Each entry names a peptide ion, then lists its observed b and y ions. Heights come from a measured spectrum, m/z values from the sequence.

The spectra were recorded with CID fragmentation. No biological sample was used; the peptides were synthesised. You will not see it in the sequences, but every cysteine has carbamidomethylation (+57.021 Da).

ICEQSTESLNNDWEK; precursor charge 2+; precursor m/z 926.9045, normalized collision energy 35
1. 274.122|50 <b2>
2. 276.155|20 <y2>
3. 403.165|70 <b3>
4. 462.235|130 <y3>
5. 531.223|120 <b4>
6. 577.262|150 <y4>
7. 618.255|60 <b5>
8. 691.305|250 <y5>
9. 719.303|50 <b6>
10. 725.826|10 <y12 2+>
11. 790.347|50 <y13 2+>
12. 805.348|700 <y6>
13. 848.345|200 <b7>
14. 870.362|130 <y14 2+>
15. 918.432|310 <y7>
16. 935.378|20 <b8>
17. 1005.464|1000 <y8>
18. 1048.462|150 <b9>
19. 1134.506|440 <y9>
20. 1162.505|100 <b10>
21. 1235.554|370 <y10>
22. 1276.547|80 <b11>
23. 1322.586|530 <y11>
24. 1391.574|130 <b12>
25. 1450.645|170 <y12>
26. 1577.654|60 <b13>
27. 1579.687|280 <y13>
28. 1706.696|90 <b14>

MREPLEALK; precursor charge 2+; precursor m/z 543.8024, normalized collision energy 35
1. 257.626|10 <b4 2+>
2. 260.197|120 <y2>
3. 288.149|70 <b2>
4. 314.168|20 <b5 2+>
5. 331.234|310 <y3>
6. 335.710|20 <y6 2+>
7. 378.689|30 <b6 2+>
8. 400.232|80 <y7 2+>
9. 414.208|200 <b7 2+>
10. 417.191|130 <b3>
11. 460.277|50 <y4>
12. 470.750|50 <b8 2+>
13. 478.282|30 <y8 2+>
14. 514.244|20 <b4>
15. 627.328|110 <b5>
16. 670.413|180 <y6>
17. 756.371|630 <b6>
18. 799.456|160 <y7>
19. 827.408|790 <b7>
20. 940.492|1000 <b8>

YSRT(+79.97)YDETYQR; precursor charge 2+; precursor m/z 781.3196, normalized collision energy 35
1. 303.178|30 <y2>
2. 348.669|10 <y5 2+>
3. 376.144|20 <b5 2+>
4. 406.183|10 <y6 2+>
5. 407.204|50 <b3>
6. 433.658|20 <b6 2+>
7. 466.241|170 <y3>
8. 498.179|10 <b7 2+>
9. 548.703|40 <b8 2+>
10. 567.289|360 <y4>
11. 588.218|130 <b4>
12. 630.234|30 <b9 2+>
13. 656.272|280 <y9 2+>
14. 694.264|20 <b10 2+>
15. 696.331|1000 <y5>
16. 699.788|110 <y10 2+>
17. 751.281|120 <b5>
18. 811.358|120 <y6>
19. 866.308|510 <b6>
20. 974.421|490 <y7>
21. 995.351|210 <b7>
22. 1096.398|30 <b8>
23. 1155.435|40 <y8>
24. 1387.520|50 <b10>

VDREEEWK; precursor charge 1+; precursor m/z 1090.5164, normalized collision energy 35
1. 333.192|20 <y2>
2. 371.204|50 <b3>
3. 500.246|70 <b4>
4. 591.277|20 <y4>
5. 629.289|240 <b5>
6. 720.320|20 <y5>
7. 758.332|620 <b6>
8. 876.421|1000 <y6>
9. 944.411|350 <b7>
10. 991.448|20 <y7>

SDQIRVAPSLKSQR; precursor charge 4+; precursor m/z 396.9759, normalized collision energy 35
1. 175.119|30 <y1>
2. 203.066|50 <b2>
3. 272.496|30 <y7 3+>
4. 300.659|20 <b5 2+>
5. 331.125|20 <b3>
6. 350.193|10 <b6 2+>
7. 359.714|10 <y6 2+>
8. 381.232|160 <y10 3+>
9. 385.711|30 <b7 2+>
10. 390.210|10 <y3>
11. 408.240|230 <y7 2+>
12. 418.926|220 <y11 3+>
13. 444.209|30 <b4>
14. 461.612|1000 <y12 3+>
15. 477.754|20 <b9 2+>
16. 493.293|40 <y9 2+>
17. 499.955|450 <y13 3+>
18. 518.305|10 <y4>

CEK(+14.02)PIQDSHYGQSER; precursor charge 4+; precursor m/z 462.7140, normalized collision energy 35
1. 175.119|80 <y1>
2. 260.130|50 <y4 2+>
3. 265.126|30 <b4 2+>
4. 290.081|170 <b2>
5. 304.162|50 <y2>
6. 321.668|150 <b5 2+>
7. 360.156|60 <y9 3+>
8. 370.172|710 <y6 2+>
9. 385.697|380 <b6 2+>
10. 391.194|320 <y3>
11. 402.843|30 <y10 3+>
12. 424.861|230 <b10 3+>
13. 432.191|100 <b3>
14. 438.702|240 <y7 2+>
15. 440.537|480 <y11 3+>
16. 443.210|590 <b7 2+>
17. 472.888|60 <y12 3+>
18. 482.218|920 <y8 2+>
19. 486.726|110 <b8 2+>
20. 519.252|230 <y4>
21. 520.258|690 <y13 3+>
22. 529.244|100 <b4>
23. 539.731|1000 <y9 2+>
24. 555.256|710 <b9 2+>
25. 558.579|90 <b14 3+>
26. 563.273|470 <y14 3+>
27. 576.274|580 <y5>
28. 603.760|450 <y10 2+>
29. 636.788|50 <b10 2+>
30. 642.328|240 <b5>
31. 660.302|110 <y11 2+>
32. 665.298|70 <b11 2+>
33. 708.829|30 <y12 2+>
34. 729.328|40 <b12 2+>
35. 739.337|260 <y6>
36. 770.387|10 <b6>
37. 772.844|10 <b13 2+>
38. 885.413|20 <b7>
39. 972.445|30 <b8>

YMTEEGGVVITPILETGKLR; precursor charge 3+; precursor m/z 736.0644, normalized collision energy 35
1. 295.111|50 <b2>
2. 396.159|20 <b3>
3. 513.819|40 <y9 2+>
4. 525.201|20 <b4>
5. 564.343|60 <y10 2+>
6. 574.367|20 <y5>
7. 620.885|90 <y11 2+>
8. 654.244|50 <b5>
9. 670.419|220 <y12 2+>
10. 703.410|30 <y6>
11. 711.265|30 <b6>
12. 719.953|60 <y13 2+>
13. 748.464|110 <y14 2+>
14. 776.975|460 <y15 2+>
15. 841.496|350 <y16 2+>
16. 867.355|30 <b8>
17. 906.017|250 <y17 2+>
18. 956.541|1000 <y18 2+>
19. 966.424|20 <b9>
20. 1022.061|40 <y19 2+>
21. 1026.631|50 <y9>
22. 1127.678|20 <y10>

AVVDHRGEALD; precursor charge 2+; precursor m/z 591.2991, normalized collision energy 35
1. 171.113|20 <b2>
2. 247.129|30 <y2>
3. 261.637|30 <b5 2+>
4. 270.181|10 <b3>
5. 318.166|10 <y3>
6. 339.688|20 <b6 2+>
7. 368.198|30 <b7 2+>
8. 385.208|40 <b4>
9. 399.199|120 <y7 2+>
10. 432.720|240 <b8 2+>
11. 447.209|50 <y4>
12. 456.712|100 <y8 2+>
13. 468.238|770 <b9 2+>
14. 504.230|40 <y5>
15. 506.246|600 <y9 2+>
16. 522.267|40 <b5>
17. 524.780|1000 <b10 2+>
18. 555.781|90 <y10 2+>
19. 660.331|120 <y6>
20. 678.368|70 <b6>
21. 735.390|20 <b7>
22. 797.390|290 <y7>
23. 864.432|80 <b8>
24. 912.417|230 <y8>
25. 935.469|60 <b9>
26. 1011.485|210 <y9>

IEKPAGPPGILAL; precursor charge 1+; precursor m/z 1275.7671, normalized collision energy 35
1. 539.319|10 <b5>
2. 583.381|50 <y6>
3. 596.340|20 <b6>
4. 680.434|970 <y7>
5. 693.393|40 <b7>
6. 737.456|280 <y8>
7. 790.446|20 <b8>
8. 808.493|30 <y9>
9. 847.467|70 <b9>
10. 905.545|1000 <y10>
11. 960.551|420 <b10>
12. 1033.641|760 <y11>
13. 1073.635|390 <b11>
14. 1144.672|660 <b12>
15. 1162.683|150 <y12>